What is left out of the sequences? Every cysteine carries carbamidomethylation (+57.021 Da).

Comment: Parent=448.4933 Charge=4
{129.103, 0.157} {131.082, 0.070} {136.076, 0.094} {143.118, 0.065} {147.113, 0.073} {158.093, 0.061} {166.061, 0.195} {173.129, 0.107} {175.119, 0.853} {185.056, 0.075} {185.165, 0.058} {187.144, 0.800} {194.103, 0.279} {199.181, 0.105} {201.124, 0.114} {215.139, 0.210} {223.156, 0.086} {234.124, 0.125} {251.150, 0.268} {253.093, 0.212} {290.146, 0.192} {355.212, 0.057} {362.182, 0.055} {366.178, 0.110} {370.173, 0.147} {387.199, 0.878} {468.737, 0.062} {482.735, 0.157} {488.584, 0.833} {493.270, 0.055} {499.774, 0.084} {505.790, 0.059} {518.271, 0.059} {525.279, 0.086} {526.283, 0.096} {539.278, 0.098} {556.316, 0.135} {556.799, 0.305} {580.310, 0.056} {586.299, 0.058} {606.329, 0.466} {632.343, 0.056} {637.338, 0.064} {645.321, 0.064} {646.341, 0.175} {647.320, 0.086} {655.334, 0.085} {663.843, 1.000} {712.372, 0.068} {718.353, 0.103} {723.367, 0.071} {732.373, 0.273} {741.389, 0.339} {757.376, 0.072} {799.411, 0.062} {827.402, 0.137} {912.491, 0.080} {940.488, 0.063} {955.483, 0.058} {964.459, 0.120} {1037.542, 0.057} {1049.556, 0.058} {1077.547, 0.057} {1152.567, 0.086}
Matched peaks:
175.12  y1 +R
290.15  y2 +D
387.20  y3 +P
194.10  y3(2+)
741.39  y7
499.77  y9(2+) +TR
556.80  y10(2+) +N
606.33  y11(2+) +V
663.84  y12(2+) +D
732.37  y13(2+) +H
488.58  y13(3+)
526.28  y14(3+) +I
215.14  b2 +TL
580.31  b5 +IHD
646.34  b12(2+)
158.09  y1-NH3
370.17  y3-NH3
655.33  y12-NH3(2+)
637.34  b12-H2O(2+)
187.14  a2
223.16  IH-CO internal
251.15  IH internal
253.09  HD internal
355.21  TRP internal
366.18  IHD internal
Possible peptides:
1) TLIHDVNTRPSGIPDR - more likely than not

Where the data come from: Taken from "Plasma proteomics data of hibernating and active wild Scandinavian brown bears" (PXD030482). The sample was obtained from Ursus arctos arctos. The sample was digested using trypsin. MS instrument: Q Exactive HF | fragmentation: HCD.